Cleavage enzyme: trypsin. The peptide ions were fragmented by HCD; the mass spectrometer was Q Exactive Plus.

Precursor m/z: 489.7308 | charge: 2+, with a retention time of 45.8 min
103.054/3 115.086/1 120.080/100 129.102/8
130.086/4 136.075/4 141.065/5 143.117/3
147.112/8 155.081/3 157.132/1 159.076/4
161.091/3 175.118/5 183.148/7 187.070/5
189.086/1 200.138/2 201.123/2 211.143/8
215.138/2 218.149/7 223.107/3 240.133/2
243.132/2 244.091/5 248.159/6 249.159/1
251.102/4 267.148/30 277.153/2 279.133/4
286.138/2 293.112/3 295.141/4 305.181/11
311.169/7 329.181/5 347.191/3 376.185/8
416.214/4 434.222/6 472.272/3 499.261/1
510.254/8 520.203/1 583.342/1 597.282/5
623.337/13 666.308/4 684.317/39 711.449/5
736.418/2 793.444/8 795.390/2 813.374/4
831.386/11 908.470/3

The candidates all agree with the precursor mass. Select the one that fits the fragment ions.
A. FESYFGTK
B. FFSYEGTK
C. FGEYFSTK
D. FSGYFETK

B, FFSYEGTK.

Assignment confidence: 99%
Ions assigned: 120.080 (immonium F); 129.102 (y1-H2O); 130.086 (y1-NH3); 136.075 (immonium Y); 141.065 (internal GT-H2O); 147.112 (y1); 159.076 (internal GT); 187.070 (internal EG); 223.107 (internal SY-CO); 248.159 (y2); 251.102 (internal SY); 267.148 (a2); 293.112 (internal YE); 295.141 (b2); 305.181 (y3); 416.214 (y4-H2O); 434.222 (y4); 597.282 (y5); 666.308 (y6-H2O); 684.317 (y6); 813.374 (y7-H2O); 831.386 (y7)